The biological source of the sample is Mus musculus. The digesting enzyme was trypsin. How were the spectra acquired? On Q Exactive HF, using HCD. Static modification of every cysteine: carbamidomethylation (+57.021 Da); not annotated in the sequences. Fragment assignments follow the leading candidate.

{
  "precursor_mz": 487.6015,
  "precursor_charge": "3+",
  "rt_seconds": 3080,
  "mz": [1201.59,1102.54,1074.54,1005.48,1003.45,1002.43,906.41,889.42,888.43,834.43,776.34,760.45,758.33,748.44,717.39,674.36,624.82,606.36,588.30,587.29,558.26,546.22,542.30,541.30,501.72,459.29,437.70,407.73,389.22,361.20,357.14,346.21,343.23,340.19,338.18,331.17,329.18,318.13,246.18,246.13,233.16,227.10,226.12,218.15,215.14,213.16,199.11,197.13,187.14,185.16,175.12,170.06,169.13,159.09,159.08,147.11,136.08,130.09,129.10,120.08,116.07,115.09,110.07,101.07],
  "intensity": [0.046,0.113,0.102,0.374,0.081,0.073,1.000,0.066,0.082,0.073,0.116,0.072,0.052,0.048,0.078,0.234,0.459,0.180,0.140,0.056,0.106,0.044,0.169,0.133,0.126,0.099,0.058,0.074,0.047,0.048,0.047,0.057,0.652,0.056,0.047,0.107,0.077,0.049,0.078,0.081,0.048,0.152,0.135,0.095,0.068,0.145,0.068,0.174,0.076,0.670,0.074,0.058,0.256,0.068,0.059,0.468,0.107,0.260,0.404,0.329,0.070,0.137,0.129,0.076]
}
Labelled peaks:
m/z 147.11: y1
m/z 246.18: y2
m/z 343.23: y3
m/z 624.82: y11++
m/z 674.36: y12++
m/z 213.16: b2
m/z 129.10: y1-H2O
m/z 130.09: y1-NH3
m/z 185.16: a2
m/z 361.20: int. GFR
m/z 546.22: int. PEFGD
m/z 120.08: immonium F
Match: IVGFRPEFGDPVK [confident, 99%]
PTMs: none | Elemental formula: C69H105N17O18 | Theoretical neutral mass: 1459.7823 Da | Share of listed intensity explained: 39% | Cleavages seen: 5 of 12 | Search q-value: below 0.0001 | Protein: Protein ATP1B4 (Atp1b4, Q99ME6) | Organism: Mus musculus | Residues the ladder does not order: G3-D10